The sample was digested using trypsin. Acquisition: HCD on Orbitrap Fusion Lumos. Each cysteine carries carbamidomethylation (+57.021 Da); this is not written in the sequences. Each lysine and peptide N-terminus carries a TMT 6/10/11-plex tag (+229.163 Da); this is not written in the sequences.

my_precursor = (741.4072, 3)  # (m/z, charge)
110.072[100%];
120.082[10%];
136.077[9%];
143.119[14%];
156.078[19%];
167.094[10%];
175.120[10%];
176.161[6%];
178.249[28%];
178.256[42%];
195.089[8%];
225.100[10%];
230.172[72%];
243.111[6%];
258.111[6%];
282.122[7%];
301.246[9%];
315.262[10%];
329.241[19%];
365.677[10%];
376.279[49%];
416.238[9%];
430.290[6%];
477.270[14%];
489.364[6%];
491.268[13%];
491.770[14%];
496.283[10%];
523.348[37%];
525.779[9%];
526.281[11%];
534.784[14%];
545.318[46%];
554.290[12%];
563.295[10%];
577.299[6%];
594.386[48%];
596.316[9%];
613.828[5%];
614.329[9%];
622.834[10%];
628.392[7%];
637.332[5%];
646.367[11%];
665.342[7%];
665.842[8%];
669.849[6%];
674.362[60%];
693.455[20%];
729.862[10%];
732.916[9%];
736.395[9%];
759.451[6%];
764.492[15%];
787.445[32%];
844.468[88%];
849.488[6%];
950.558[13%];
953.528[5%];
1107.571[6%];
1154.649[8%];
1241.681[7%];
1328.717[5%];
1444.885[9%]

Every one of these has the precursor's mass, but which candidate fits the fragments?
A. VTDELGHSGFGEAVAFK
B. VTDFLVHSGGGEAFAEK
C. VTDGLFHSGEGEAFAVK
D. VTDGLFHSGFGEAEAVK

Best fit: A
Matched b and y ions per candidate: 19 for A, 4 for B, 9 for C and 5 for D.

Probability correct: 99%
Fragment assignments: immonium H (110.07); immonium F (120.08); internal-GH-CO (167.09); internal-GH (195.09); internal-HS (225.10); whole tag (230.17); internal-GEA (258.11); internal-GHS (282.12); a1 (301.25); b1 (329.24); y1 (376.28); b2 (430.29); b7^2+ (491.27); b7^2+ M+1 (491.77); y2 (523.35); b8-H2O^2+ (525.78); b8-H2O^2+ M+1 (526.28); b8^2+ (534.78); b3 (545.32); b9-H2O^2+ (554.29); b9^2+ (563.30); y3 (594.39); a4 (646.37); b11^2+ (665.34); b11^2+ M+1 (665.84); b4 (674.36); y4 (693.46); b12^2+ (729.86); a5 (759.45); y5 (764.49); b5 (787.45); b6 (844.47); y7 (950.56); b9-H2O (1107.57); y9 (1154.65); y10 (1241.68)